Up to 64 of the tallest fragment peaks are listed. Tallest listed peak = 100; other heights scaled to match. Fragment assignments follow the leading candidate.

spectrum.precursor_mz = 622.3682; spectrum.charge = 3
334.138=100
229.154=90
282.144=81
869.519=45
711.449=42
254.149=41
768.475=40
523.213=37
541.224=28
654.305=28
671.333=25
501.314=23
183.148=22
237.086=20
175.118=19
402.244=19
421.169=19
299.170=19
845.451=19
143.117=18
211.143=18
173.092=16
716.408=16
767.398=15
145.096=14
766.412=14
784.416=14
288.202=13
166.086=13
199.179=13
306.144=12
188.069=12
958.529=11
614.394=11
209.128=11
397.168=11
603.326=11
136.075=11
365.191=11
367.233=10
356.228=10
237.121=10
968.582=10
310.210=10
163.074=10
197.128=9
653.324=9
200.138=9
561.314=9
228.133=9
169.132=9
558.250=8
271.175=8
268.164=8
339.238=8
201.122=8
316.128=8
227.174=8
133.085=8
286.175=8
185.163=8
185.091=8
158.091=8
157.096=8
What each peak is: 175.118 (y1 +R), 402.244 (y3 +IN), 501.314 (y4 +V), 614.394 (y5 +L), 711.449 (y6 +P), 356.228 (y6(2+)), 768.475 (y7 +G), 869.519 (y8 +T), 968.582 (y9 +V), 299.170 (b2 +(+57.02)-QL), 558.250 (b5 +DSG), 671.333 (b6 +L), 784.416 (b7 +L), 282.144 (b2-NH3), 397.168 (b3-NH3), 541.224 (b5-NH3), 653.324 (b6-H2O), 654.305 (b6-NH3), 766.412 (b7-H2O), 158.091 (a1), 271.175 (a2), 183.148 (internal PL-CO), 199.179 (internal LL-CO), 200.138 (internal IN-CO), 201.122 (internal VT), 211.143 (internal PL), 227.174 (internal LL), 228.133 (internal IN), 268.164 (internal GPL), 310.210 (internal PLV), 367.233 (internal GPLV)
Top candidate: (+57.02)-QLDSGLLLVTGPLVINR, probability 0.40
Observed mass: 1864.083 Da

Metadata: enzyme=trypsin. Fragmentation | HCD.